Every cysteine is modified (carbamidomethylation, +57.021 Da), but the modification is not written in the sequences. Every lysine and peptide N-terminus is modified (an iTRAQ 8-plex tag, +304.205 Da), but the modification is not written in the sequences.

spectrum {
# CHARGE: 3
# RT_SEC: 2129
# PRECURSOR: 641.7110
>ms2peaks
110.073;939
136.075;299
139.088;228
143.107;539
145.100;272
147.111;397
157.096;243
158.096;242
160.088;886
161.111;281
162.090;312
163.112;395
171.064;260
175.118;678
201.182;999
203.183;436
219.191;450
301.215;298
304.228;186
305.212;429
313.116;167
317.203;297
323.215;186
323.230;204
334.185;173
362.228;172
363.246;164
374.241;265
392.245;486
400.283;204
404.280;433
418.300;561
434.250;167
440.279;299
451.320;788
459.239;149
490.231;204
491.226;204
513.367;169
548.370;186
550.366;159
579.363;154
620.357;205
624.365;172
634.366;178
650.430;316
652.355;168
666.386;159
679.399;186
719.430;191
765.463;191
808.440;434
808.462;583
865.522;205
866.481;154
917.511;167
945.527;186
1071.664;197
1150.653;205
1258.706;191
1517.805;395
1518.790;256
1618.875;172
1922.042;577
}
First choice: LFNEHIEALTK, leaning, 70%; something unlisted, doubtful, 30%
Measured neutral mass: 1922.111 Da
Interpreted peaks: Imm-H at 110.073 | tag ion at 305.212 | b1 at 418.300 | y1 at 451.320 | b3 at 679.399 | b4 at 808.440 | y5 at 865.522 | a5 at 917.511 | b5 at 945.527

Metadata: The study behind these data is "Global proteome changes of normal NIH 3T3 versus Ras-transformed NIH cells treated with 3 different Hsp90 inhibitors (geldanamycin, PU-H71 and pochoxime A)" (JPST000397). The biological material was derived from Mus musculus. Digested with trypsin. Acquisition was done on TripleTOF 5600.